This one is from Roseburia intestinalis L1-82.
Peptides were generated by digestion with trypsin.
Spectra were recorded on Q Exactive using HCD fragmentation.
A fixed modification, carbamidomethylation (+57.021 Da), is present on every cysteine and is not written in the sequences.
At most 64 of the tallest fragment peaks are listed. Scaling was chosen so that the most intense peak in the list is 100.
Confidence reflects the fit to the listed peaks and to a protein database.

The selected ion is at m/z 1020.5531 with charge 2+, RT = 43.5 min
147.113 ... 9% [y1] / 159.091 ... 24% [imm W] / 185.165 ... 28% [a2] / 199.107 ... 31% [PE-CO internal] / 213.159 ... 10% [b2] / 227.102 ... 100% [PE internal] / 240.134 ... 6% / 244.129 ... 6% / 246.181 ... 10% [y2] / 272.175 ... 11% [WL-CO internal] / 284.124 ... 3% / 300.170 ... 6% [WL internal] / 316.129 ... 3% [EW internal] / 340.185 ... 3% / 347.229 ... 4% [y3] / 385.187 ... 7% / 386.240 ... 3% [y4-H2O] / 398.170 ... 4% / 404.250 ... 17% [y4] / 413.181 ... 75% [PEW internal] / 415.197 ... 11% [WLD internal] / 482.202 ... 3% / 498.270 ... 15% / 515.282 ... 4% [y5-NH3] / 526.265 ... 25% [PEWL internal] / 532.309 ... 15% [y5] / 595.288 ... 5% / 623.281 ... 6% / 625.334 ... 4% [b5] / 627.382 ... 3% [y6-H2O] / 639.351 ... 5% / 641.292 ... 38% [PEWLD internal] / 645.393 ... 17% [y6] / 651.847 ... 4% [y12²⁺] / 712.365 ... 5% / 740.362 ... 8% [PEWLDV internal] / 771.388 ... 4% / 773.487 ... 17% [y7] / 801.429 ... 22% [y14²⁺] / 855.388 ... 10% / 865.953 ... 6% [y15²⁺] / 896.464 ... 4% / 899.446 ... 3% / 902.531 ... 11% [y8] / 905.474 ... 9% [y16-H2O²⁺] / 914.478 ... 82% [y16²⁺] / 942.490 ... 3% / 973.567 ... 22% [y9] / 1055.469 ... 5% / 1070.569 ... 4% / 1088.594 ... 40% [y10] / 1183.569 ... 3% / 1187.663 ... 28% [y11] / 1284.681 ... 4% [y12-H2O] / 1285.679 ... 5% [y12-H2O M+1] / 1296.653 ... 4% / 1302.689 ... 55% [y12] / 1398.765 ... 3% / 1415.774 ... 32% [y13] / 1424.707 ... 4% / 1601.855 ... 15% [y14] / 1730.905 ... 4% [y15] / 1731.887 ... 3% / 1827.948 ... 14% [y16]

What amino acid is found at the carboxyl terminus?
The residue is lysine (K).

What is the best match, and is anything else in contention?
{"LVPEWLDVDAEKLQGTVK": "confident, 99%"}

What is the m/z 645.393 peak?
Assignment for m/z 645.393: y6, i.e. the last 6 residues (LQGTVK), charge 1+.

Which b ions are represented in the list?
b2 and b5.

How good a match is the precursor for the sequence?
Since the calculated m/z is 1020.5542, the error works out to -1.1 ppm.

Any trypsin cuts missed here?
1, on the C-terminal side of K12.